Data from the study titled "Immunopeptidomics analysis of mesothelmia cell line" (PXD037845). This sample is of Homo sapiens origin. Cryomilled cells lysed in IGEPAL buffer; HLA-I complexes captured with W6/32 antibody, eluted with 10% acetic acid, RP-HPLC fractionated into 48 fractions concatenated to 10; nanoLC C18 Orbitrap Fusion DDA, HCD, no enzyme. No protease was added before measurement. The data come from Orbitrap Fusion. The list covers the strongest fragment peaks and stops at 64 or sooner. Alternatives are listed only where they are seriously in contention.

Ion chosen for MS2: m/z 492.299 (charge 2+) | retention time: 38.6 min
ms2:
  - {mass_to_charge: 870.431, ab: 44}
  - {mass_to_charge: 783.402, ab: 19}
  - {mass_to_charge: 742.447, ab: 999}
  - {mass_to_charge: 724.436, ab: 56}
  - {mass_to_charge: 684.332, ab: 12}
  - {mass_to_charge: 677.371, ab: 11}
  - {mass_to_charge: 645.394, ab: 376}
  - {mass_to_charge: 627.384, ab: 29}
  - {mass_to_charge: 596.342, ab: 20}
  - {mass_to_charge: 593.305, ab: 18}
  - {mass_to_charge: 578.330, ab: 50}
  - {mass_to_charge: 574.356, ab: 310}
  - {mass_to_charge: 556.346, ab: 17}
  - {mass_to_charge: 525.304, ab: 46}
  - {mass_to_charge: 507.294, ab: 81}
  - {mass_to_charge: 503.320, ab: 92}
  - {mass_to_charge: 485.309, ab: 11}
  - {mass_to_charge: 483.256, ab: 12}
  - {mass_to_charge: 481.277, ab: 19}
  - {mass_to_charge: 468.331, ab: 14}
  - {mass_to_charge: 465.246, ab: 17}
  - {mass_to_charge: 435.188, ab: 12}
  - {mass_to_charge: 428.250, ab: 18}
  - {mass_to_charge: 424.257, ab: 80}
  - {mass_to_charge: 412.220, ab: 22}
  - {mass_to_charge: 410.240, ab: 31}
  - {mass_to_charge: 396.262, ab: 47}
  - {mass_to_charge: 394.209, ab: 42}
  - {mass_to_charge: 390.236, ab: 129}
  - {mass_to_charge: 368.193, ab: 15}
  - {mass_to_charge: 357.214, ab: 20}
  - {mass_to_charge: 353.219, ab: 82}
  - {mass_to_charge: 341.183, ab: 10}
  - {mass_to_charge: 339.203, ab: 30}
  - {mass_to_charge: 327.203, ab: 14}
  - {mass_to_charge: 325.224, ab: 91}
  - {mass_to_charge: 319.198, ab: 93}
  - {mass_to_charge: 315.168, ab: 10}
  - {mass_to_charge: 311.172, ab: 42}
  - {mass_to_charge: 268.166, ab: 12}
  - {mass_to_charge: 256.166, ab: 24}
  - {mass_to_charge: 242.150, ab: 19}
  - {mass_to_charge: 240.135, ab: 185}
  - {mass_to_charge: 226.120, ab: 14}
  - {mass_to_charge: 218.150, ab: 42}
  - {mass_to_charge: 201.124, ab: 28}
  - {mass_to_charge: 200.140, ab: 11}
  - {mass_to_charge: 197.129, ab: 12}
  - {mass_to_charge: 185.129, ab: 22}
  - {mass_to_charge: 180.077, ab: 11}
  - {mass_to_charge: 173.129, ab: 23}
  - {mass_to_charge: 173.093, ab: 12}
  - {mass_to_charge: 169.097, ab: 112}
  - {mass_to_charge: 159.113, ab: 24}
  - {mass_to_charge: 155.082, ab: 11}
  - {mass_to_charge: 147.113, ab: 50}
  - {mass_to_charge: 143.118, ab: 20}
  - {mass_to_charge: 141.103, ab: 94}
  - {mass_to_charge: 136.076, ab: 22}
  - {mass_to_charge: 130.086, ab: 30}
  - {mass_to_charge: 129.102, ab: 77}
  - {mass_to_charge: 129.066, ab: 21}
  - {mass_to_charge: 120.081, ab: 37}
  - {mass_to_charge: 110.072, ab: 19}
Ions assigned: 129.066 b2; 129.102 y1-H2O; 130.086 y1-NH3; 141.103 int. PA-CO; 147.113 y1; 155.082 int. AT-H2O; 169.097 int. PA; 173.093 int. AT; 185.129 int. AI; 200.140 y2-H2O; 201.124 y2-NH3; 218.150 y2; 240.135 int. PAA; 242.150 b3; 256.166 int. AAI; 319.198 y3; 327.203 int. AAIA; 339.203 b4; 353.219 int. AIPA; 357.214 int. AIAT; 390.236 y4; 410.240 b5; 424.257 int. PAAIA; 481.277 b6; 485.309 y5-H2O; 503.320 y5; 525.304 int. PAAIAT; 556.346 y6-H2O; 574.356 y6; 627.384 y7-H2O; 645.394 y7; 724.436 y8-H2O; 742.447 y8
Match: GAIPAAIATAK, probability 99%
PTMs: none
Share of listed intensity explained: 80%
Bonds covered: 9 of 10
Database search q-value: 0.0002
Species: Homo sapiens
Precursor neutral mass: 982.583 Da
Order not fixed by the main ion series: G1-A2